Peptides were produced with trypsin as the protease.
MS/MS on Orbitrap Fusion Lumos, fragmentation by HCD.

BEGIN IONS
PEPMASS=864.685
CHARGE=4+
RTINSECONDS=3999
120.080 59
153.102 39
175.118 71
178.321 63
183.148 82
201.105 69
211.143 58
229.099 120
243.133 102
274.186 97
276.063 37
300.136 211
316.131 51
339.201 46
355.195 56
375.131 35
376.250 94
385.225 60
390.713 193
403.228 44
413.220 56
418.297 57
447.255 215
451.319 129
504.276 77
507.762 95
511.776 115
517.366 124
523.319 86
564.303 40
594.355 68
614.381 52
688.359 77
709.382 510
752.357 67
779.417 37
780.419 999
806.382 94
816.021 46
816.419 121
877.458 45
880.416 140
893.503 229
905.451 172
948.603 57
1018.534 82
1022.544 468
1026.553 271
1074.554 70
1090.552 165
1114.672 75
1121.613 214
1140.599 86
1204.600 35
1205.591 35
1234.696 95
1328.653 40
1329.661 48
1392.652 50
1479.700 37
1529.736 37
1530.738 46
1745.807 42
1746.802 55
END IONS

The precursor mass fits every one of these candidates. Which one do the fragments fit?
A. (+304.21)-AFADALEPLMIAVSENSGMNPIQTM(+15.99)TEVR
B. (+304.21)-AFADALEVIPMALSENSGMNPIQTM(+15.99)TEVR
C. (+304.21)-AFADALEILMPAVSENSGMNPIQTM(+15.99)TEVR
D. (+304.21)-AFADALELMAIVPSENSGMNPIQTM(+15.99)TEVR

B fits best. Ion types: b and y; matched: 17 for A, 19 for B, 17 for C and 17 for D.

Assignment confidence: 99%
Marked peaks:
175.118 y1 +R
274.186 y2 +V
403.228 y3 +E
504.276 y4 +T
752.357 y6 +TM(+15.99)
880.416 y7 +Q
1090.552 y9 +PI
1204.600 y10 +N
1392.652 y12 +GM
1479.700 y13 +S
376.250 b1 +(+304.21)-A
523.319 b2 +F
594.355 b3 +A
709.382 b4 +D
780.419 b5 +A
893.503 b6 +L
1022.544 b7 +E
1121.613 b8 +V
1234.696 b9 +I
688.359 y6-CH4SO
816.419 y7-CH4SO
1026.553 y9-CH4SO
1140.599 y10-CH4SO
1328.653 y12-CH4SO
1529.736 y14-CH4SO
1745.807 y16-CH4SO
183.148 int. IP-CO
201.105 int. PM-CO
211.143 int. IP
229.099 int. PM
243.133 int. LE
300.136 int. PMA
339.201 int. PIQ
413.220 int. IPMA
120.080 imm(F)
1329.661 y12-CH4SO M+1
1530.738 y14-CH4SO M+1
1746.802 y16-CH4SO M+1